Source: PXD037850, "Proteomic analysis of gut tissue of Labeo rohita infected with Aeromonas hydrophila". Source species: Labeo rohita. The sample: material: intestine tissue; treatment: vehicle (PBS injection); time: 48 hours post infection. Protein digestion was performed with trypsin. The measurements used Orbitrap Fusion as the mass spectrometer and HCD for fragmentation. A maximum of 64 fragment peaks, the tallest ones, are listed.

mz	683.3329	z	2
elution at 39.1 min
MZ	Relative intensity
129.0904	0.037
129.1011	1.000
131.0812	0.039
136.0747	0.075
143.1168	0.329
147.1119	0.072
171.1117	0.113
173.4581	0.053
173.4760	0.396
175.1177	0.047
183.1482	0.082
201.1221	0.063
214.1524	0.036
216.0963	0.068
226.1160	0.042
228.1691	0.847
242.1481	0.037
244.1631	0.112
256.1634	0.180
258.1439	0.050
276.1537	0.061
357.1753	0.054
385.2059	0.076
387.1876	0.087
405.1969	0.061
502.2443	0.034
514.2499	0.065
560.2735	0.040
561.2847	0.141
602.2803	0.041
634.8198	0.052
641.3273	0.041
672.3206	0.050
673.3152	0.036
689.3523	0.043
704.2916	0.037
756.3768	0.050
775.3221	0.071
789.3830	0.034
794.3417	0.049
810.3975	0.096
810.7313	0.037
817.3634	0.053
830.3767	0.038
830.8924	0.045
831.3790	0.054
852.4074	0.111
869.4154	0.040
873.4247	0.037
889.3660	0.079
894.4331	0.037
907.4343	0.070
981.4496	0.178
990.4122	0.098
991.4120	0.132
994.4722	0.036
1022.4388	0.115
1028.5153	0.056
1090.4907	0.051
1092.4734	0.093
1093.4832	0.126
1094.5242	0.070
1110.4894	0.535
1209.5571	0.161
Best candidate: [Carbamidomethyl]-VVEEYQGVEEK
Est. probability: 80%
Observed mass: 1364.651 Da
Ions assigned: 129.1011: a1+, 228.1691: a2+, 1110.4894: y9+, 256.1634: b2+, 981.4496: y8+, 1209.5571: y10+, 561.2847: y5+, 1093.4832: y9-H2O+ iso1, 852.4074: y7+, 1092.4734: y9-H2O+, 387.1876: y3-H2O+, 385.2059: b3+, 136.0747: imm. Y, 147.1119: y1+, 514.2499: b4+, 276.1537: y2+, 405.1969: y3+, 1090.4907: b9+, 672.3206: y6-NH3+, 258.1439: y2-H2O+, 689.3523: y6+